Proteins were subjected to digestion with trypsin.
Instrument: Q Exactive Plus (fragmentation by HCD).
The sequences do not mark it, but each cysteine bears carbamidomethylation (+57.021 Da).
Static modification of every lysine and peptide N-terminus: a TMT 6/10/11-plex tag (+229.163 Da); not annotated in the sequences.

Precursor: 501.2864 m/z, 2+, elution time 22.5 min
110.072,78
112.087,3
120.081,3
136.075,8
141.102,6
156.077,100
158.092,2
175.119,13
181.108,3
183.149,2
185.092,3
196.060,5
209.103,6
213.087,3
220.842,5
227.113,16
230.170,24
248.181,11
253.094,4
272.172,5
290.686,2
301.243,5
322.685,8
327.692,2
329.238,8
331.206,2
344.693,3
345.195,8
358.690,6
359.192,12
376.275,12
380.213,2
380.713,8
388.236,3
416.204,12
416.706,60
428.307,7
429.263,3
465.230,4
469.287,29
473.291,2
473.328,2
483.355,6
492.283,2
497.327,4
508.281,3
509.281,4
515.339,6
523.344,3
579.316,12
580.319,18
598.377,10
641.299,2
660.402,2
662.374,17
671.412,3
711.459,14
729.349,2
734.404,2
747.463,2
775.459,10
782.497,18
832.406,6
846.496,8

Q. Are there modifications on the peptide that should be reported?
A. Yes, specifically oxidation on M4.

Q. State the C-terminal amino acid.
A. Histidine (H).

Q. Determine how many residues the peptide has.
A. 7 residues in total.

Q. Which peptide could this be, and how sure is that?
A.
#1 VVSM[+15.9949]LAH: 0.99

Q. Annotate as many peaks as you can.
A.
110.072  imm(H)
156.077  y1
209.103  y2-18
227.113  y2
230.170  intact tag
301.243  a1
329.238  b1
428.307  b2
469.287  p-64^2
492.283  p-18^2
497.327  b3-18
515.339  b3
598.377  b4-64
662.374  b4
711.459  b5-64
747.463  a5
775.459  b5
782.497  b6-64
846.496  b6

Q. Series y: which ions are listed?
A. y1 and y2.

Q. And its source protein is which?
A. Glutamate decarboxylase (E8L03_10135, A0ABX6NG61), residues 150 to 156; number of other genes with the same peptide: 1.

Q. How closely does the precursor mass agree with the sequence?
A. theoretical_mz=501.2862; error=+0.4 ppm.